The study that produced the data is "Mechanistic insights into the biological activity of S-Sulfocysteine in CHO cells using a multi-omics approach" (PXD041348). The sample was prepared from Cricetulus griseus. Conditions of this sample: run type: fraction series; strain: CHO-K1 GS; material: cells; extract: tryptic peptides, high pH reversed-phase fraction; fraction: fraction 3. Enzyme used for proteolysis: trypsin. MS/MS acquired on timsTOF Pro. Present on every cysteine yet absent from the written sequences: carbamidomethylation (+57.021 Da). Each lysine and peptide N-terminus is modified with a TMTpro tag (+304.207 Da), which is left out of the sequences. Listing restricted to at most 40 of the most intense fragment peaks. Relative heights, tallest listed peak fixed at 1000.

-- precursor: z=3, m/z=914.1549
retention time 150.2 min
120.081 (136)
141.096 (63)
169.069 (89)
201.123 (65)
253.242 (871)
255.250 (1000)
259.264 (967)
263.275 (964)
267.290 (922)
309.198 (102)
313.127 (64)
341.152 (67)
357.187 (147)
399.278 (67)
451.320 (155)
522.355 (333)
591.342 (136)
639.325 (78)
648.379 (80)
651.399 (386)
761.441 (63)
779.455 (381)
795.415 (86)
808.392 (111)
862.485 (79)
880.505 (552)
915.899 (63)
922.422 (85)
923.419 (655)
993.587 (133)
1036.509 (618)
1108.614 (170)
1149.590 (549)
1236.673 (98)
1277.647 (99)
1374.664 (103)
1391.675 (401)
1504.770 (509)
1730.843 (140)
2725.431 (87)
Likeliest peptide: SAQGCDLLQNLQDITQEAK, 99%
PTMs: only the fixed ones; Calculated mass: 2739.4358 Da; Cleavages seen: 14 of 18; Precursor neutral mass: 2739.443 Da; Stretches of unproven order: S1-Q3, G4-C5, N10-L11
Marked peaks: y1 = 451.320; y2 = 522.355; y3 = 651.399; y4 = 779.455; y5 = 880.505; y6 = 993.587; y7 = 1108.614; y8 = 1236.673; b3 = 591.342; b5 = 808.392; b6 = 923.419; b7 = 1036.509; b8 = 1149.590; b9 = 1277.647; b11 = 1504.770; y4-H2O = 761.441; b10-NH3 = 1374.664; b13-NH3 = 1730.843